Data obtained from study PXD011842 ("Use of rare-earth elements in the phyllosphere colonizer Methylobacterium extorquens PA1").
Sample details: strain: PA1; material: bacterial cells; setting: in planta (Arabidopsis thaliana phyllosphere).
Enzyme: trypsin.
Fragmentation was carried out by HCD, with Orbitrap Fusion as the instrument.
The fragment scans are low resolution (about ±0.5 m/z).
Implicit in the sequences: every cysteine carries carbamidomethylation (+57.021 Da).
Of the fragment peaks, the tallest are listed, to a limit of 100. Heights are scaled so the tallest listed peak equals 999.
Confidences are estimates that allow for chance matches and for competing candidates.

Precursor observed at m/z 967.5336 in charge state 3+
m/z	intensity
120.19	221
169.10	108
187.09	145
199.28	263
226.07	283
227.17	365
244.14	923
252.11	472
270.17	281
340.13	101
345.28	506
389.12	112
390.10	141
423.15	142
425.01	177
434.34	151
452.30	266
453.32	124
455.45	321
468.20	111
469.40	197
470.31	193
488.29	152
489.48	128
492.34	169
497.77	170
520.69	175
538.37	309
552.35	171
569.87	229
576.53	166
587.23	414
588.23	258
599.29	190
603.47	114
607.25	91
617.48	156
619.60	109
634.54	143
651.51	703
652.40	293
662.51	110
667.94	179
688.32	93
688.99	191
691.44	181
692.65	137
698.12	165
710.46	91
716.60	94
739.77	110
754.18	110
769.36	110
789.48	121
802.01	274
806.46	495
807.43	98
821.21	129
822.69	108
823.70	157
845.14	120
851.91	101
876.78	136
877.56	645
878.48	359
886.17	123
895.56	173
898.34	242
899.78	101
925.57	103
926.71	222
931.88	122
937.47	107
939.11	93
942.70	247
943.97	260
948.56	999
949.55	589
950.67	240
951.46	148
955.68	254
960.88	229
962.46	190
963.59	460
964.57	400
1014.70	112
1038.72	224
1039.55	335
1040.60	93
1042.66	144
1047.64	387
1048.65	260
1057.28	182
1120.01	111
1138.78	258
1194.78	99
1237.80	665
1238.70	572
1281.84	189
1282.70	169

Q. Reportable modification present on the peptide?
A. No modifications to list.

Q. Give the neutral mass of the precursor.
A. It comes to 2899.579 Da, via (m/z − 1.00728) × 3.

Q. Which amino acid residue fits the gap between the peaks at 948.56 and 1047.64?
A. They sit 99.08 apart, and that matches valine (V) (residue mass 99.07).

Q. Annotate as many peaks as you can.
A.
244.14  y2
345.28  y3
492.34  y4
691.44  y6
806.46  y7
877.56  y8
948.56  y9
1047.64  y10
1194.78  y11
698.12  y13^2
227.17  b2
455.45  b4
552.35  b5
651.51  b6
1138.78  b10
1237.80  b11
754.18  b14^2
789.48  y7-17
199.28  a2
1039.55  b9 or b20-18^2
120.19  imm F
652.40  b6 isotope
807.43  y7 isotope
878.48  y8 isotope
949.55  y9 isotope
1048.65  y10 isotope
1238.70  b11 isotope

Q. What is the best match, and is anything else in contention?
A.
#1 IILDPVPQYVVPATISFVAADAQFTPK: 99%